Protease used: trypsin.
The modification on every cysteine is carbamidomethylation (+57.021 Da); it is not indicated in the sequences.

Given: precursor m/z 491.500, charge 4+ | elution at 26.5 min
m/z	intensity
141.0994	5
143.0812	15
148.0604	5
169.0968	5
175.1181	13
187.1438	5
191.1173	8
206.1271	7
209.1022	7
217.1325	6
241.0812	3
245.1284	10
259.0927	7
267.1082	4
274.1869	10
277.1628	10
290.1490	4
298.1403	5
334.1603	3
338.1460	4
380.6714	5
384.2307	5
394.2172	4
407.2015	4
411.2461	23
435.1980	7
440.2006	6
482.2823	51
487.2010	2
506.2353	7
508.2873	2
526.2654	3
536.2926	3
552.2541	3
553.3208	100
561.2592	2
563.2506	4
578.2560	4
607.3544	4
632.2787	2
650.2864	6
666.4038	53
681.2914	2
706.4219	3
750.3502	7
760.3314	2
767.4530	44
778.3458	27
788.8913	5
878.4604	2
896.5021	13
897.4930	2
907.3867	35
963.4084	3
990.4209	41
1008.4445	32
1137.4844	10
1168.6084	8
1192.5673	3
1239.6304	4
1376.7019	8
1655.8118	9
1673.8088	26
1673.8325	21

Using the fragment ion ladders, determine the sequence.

Precursor m/z 491.500 at 4+ works out to 1961.971 Da neutral mass.

y series (read from the C-terminus; start 19.018, water plus a proton):
y1 175.1181: +156.1003 = R
y2 274.1869: +99.0688 = V
y3 411.2461: +137.0592 = H
y4 482.2823: +71.0362 = A
y5 553.3208: +71.0385 = A
y6 666.4038: +113.0830 = L/I
y7 767.4530: +101.0492 = T
y8 896.5021: +129.0491 = E
y ion 1168.6084: +272.1063 = an open gap
y ion 1239.6304: +71.0220 = A
y ion 1376.7019: +137.0715 = H
y ion 1673.8325: +297.1306 = an open gap
From the last y ion to the intact peptide (MH+): 289.15 = an open gap

b series, reading in from the N-terminus, initial value a proton (1.007):
b2 143.0812: +142.0739 = a gap consistent with A + A
b3 290.1490: +147.0678 = F

These singly charged ions give only part of the sequence: {142.0739}F{297.1306}HA{272.1063}ETLAAHVR. L is written for L/I.

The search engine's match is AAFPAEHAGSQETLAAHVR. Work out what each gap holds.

The gap of 142.0739 is AA, calculated 142.074.
The gap of 297.1306 is PAE, calculated 297.132.
The gap of 272.1063 is GSQ, calculated 272.112.
The whole peptide comes to 1961.971 Da, against 1961.971 measured.

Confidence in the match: 99%
Explained peaks: 143.0812 b(2), 169.0968 int PA, 175.1181 y(1), 206.1271 y(3)^2+, 209.1022 int HA, 217.1325 int FP-28, 245.1284 int FP, 267.1082 int EH, 274.1869 y(2), 277.1628 y(5)^2+, 290.1490 b(3), 298.1403 int PAE, 338.1460 int AEH, 384.2307 y(7)^2+, 394.2172 y(3)-17, 411.2461 y(3), 435.1980 int PAEH, 482.2823 y(4), 506.2353 int PAEHA, 526.2654 y(15)^3+, 536.2926 y(5)-17, 553.3208 y(5), 666.4038 y(6), 767.4530 y(7), 788.8913 y(15)^2+, 896.5021 y(8), 1168.6084 y(11), 1239.6304 y(12), 1376.7019 y(13), 1655.8118 y(16)-18, 1673.8325 y(16)